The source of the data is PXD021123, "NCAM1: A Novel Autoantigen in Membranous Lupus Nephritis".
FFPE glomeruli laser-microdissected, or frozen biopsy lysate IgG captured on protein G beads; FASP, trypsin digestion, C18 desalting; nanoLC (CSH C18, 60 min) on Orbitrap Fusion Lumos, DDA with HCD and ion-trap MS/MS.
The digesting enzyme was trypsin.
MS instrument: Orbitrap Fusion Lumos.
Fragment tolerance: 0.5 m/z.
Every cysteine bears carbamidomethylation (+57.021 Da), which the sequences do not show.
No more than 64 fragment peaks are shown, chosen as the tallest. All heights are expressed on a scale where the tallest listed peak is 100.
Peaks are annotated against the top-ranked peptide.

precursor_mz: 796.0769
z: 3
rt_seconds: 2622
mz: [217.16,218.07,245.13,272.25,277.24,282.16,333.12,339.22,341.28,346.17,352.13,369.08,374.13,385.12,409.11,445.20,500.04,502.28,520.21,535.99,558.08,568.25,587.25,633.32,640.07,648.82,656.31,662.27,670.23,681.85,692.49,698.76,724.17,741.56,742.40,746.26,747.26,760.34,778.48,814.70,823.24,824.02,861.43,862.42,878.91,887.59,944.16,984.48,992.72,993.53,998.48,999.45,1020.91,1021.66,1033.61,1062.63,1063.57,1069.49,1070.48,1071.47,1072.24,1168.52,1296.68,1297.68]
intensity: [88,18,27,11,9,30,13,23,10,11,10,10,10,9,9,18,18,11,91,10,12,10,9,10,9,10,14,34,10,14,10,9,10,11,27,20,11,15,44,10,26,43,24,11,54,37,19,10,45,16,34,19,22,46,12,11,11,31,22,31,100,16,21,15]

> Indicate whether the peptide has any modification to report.
None to report.

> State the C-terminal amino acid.
Arginine [R].

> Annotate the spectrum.
y3 at 333.12, y7 at 746.26, y8 at 861.43, y9 at 998.48, y10 at 1069.49, y11 at 1168.52, y12 at 1296.68, y12++ at 648.82, y16++ at 887.59, y17++ at 944.16, y18++ at 992.72, y18+++ at 662.27, y19++ at 1020.91, y20++ at 1071.47, b2 at 245.13, b3 at 346.17, a2 at 217.16, y7 isotope at 747.26, y8 isotope at 862.42, y9 isotope at 999.45, y10 isotope at 1070.48, y12 isotope at 1297.68

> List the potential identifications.
MITGPLQYSVQVAHDNTVVASR (prob. 0.99)

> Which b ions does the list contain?
b2 and b3.

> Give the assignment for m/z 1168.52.
The ion observed at m/z 1168.52 is y11. It represents the last 11 residues (VAHDNTVVASR), charge 1+.